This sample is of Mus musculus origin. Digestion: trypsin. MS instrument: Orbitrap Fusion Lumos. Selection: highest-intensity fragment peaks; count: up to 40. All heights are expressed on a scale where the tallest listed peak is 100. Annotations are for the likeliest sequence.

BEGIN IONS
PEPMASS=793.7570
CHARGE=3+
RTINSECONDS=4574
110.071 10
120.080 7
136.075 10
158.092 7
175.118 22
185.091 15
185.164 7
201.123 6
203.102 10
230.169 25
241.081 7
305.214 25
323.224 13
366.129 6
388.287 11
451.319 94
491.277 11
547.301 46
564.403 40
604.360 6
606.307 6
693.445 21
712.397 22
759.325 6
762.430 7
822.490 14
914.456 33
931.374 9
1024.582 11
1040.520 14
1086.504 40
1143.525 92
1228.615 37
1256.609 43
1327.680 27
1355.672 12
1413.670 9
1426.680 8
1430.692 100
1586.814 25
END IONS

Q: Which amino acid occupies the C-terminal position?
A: That is lysine (K).

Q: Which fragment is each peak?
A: 451.319 y1, 564.403 y2, 693.445 y3, 822.490 y4, 1024.582 y6, 712.397 b6, 914.456 b8, 1086.504 b10, 1143.525 b11, 1256.609 b12, 1355.672 b13, 185.164 a2, 1228.615 a12, 1327.680 a13, 185.091 int. TT-H2O, 201.123 int. VT, 203.102 int. TT, 305.214 intact tag

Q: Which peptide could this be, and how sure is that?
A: IVDRIDSDGDGLVTTEELK(+304.21) 0.99

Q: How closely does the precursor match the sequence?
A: Theoretical m/z 793.7573; mass error -0.4 ppm.

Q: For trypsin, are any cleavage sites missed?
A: n = 1; after R4.

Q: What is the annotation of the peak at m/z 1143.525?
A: At m/z 1143.525 the ion is b11, which denotes the first 11 residues (IVDRIDSDGDG), charge 1+.